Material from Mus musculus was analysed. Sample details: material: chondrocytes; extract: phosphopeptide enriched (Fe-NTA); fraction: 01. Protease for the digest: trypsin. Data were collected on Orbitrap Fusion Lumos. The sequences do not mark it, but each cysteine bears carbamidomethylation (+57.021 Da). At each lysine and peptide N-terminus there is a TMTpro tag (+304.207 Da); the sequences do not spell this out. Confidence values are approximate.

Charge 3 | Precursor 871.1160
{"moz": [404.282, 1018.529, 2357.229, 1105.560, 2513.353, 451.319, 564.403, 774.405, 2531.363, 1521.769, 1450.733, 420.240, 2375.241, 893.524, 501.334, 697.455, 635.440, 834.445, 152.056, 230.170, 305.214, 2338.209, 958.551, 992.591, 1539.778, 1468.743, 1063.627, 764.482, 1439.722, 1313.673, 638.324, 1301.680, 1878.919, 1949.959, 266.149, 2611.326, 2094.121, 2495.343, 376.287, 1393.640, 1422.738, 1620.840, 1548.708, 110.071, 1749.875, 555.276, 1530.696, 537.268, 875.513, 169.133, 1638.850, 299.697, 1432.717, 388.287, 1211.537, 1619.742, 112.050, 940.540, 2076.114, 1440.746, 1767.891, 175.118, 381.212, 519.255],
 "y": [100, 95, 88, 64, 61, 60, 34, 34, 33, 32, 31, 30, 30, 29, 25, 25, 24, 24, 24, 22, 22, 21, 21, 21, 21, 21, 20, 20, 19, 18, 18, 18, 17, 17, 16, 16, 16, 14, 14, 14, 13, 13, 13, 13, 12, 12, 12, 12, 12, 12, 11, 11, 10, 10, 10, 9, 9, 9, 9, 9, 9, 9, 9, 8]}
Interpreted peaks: 451.319 -> y1, 564.403 -> y2, 635.440 -> y3, 764.482 -> y4, 893.524 -> y5, 992.591 -> y6, 1063.627 -> y7, 420.240 -> b1, 1211.537 -> b7, 1548.708 -> b10, 1619.742 -> b11, 875.513 -> y5-H2O, 2094.121 -> y16-H3PO4, 774.405 -> b4-H3PO4, 1313.673 -> b9-H3PO4, 1393.640 -> b9-H2O, 1450.733 -> b10-H3PO4, 1530.696 -> b10-H2O, 1521.769 -> b11-H3PO4, 1620.840 -> b12-H3PO4, 1749.875 -> b13-H3PO4, 1878.919 -> b14-H3PO4, 1949.959 -> b15-H3PO4, 2611.326 -> prec, 110.071 -> immonium H, 305.214 -> tag ion
Peptide call: DERS[Phospho]PQNLSHAVEEALK
Probability correct: 99%
Theoretical neutral mass: 2610.3300 Da
Mass error: -1.5 ppm
Matched intensity: 37%
Cleavages seen: 9 of 16
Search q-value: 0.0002
Neutral mass: 2610.326 Da